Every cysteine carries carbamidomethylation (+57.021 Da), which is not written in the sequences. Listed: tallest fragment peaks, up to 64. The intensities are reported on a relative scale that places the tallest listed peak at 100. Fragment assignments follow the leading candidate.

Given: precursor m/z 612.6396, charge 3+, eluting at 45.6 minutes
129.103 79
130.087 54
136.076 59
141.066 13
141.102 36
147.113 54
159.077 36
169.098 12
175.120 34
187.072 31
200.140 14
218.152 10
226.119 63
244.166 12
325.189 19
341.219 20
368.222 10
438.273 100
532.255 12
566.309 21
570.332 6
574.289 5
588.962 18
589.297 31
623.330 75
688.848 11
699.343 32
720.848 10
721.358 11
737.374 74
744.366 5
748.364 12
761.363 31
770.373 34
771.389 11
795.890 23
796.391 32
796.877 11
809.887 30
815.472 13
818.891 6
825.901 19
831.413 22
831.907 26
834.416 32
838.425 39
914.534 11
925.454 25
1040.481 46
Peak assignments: {"147.113": "y1+", "218.152": "y2+", "532.255": "y9++", "720.848": "y12++", "770.373": "y13++", "834.416": "y14++", "588.962": "y15+++", "169.098": "b2+", "744.366": "b13++", "809.887": "b14++", "129.103": "y1-H2O+", "130.087": "y1-NH3+", "200.140": "y2-H2O+", "825.901": "y14-NH3++", "141.102": "a2+", "325.189": "internal-PQV", "589.297": "internal-PQVYT", "136.076": "Y immonium"}
Putative IDs:
1. APQVYTIPPPKEQMAK, carrying a calcium ion in place of two protons (+37.947 Da) at an undetermined site [0.40]
Measured neutral mass: 1834.897 Da

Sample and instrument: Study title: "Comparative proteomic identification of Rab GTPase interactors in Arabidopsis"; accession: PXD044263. The sample was obtained from Arabidopsis thaliana. Experimental condition: strain: Col-0; material: roots; treatment: naphthyl acetic acid; dose: 5 µM; time: 3 days after treatment (17 days growth); medium: 0.3x Murashige and Skoog, 1% sucrose, liquid; extract: anti-GFP co-immunoprecipitation of crosslinked microsomes. Protein digestion was performed with trypsin. Tandem mass spectra were obtained on Q Exactive.